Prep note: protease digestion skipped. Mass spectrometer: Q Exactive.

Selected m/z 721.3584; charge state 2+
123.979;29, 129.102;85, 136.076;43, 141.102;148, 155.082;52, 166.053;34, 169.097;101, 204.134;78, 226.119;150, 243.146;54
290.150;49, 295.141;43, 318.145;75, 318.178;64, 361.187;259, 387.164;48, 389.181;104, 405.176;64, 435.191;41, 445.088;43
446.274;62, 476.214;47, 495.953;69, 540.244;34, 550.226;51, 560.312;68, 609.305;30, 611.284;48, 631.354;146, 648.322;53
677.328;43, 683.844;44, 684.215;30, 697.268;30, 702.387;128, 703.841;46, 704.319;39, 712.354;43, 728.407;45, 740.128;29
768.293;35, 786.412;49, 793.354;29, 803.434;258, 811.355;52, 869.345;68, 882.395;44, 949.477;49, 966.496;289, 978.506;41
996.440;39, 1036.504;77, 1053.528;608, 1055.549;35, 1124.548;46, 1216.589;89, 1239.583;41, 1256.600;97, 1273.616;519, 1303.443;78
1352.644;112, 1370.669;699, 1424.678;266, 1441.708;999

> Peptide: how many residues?
The peptide has 14 residues.

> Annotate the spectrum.
204.134 is y2 +KG; 318.178 is y3 +N; 446.274 is y4 +K; 560.312 is y5 +N; 631.354 is y6 +A; 702.387 is y7 +A; 803.434 is y8 +T; 966.496 is y9 +Y; 1053.528 is y10 +S; 1216.589 is y11 +Y; 1273.616 is y12 +G; 1370.669 is y13 +P; 169.097 is b2 +AP; 226.119 is b3 +G; 389.181 is b4 +Y; 476.214 is b5 +S; 811.355 is b8 +YTA; 882.395 is b9 +A; 996.440 is b10 +N; 1124.548 is b11 +K; 683.844 is b13++ +NK; 786.412 is y8-NH3; 949.477 is y9-NH3; 1036.504 is y10-NH3; 1256.600 is y12-NH3; 1352.644 is y13-H2O; 677.328 is y13-NH3++; 793.354 is b8-H2O; 611.284 is b12-NH3++; 141.102 is a2; 361.187 is a4; 712.354 is p-H2O++; 1441.708 is p; 155.082 is int. PG; 243.146 is int. NK; 318.145 is int. PGY; 405.176 is int. PGYS; 136.076 is immonium Y

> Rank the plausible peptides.
* APGYSYTAANKNKG | secure, 99%

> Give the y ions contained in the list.
y2, y3, y4, y5, y6, y7, y8, y9, y10, y11, y12 and y13.

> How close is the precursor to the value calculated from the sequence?
From the calculated m/z, 721.3571, an error of +1.7 ppm follows.